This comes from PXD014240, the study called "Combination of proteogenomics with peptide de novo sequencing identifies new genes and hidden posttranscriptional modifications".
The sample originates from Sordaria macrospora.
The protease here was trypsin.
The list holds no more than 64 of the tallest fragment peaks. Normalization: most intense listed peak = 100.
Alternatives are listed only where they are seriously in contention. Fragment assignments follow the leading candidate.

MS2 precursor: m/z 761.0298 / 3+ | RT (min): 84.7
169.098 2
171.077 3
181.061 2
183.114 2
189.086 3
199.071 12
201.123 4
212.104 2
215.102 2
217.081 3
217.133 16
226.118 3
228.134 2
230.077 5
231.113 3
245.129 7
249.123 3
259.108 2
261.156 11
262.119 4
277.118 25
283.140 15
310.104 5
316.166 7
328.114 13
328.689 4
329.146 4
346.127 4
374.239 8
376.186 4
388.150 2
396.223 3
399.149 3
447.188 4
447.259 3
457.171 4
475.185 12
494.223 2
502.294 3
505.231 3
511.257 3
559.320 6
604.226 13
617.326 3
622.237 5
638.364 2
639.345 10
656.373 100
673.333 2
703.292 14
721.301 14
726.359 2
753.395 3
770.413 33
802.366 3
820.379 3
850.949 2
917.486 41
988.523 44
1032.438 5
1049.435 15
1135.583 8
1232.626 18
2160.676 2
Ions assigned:
261.156,y2
374.239,y3
502.294,y4
559.320,y5
656.373,y6
328.689,y6²⁺
770.413,y7
917.486,y8
988.523,y9
1135.583,y10
1232.626,y11
217.081,b2
346.127,b3
622.237,b5
721.301,b6
820.379,b7
1049.435,b9
639.345,y6-NH3
753.395,y7-NH3
199.071,b2-H2O
328.114,b3-H2O
475.185,b4-H2O
604.226,b5-H2O
703.292,b6-H2O
802.366,b7-H2O
189.086,a2
212.104,NP internal
215.102,VD internal
217.133,PF-CO internal
228.134,LN internal
230.077,DN internal
245.129,PF internal
249.123,EF-CO internal
259.108,EF-H2O internal
262.119,FN internal
277.118,EF internal
283.140,PGQ internal
316.166,PFA internal
329.146,VDN internal
376.186,FEV internal
396.223,PGQL internal
505.231,EFEV internal
Plausible peptides:
- ESEFEVVDNPFAFNPGQLNK	0.99
Formula: C103H149N25O34
Calculated mass: 2280.0699 Da
Error: -1.0 ppm
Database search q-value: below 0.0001
Order not fixed by the main ion series: E1-S2, F4-E5, D8-N9, N19-K20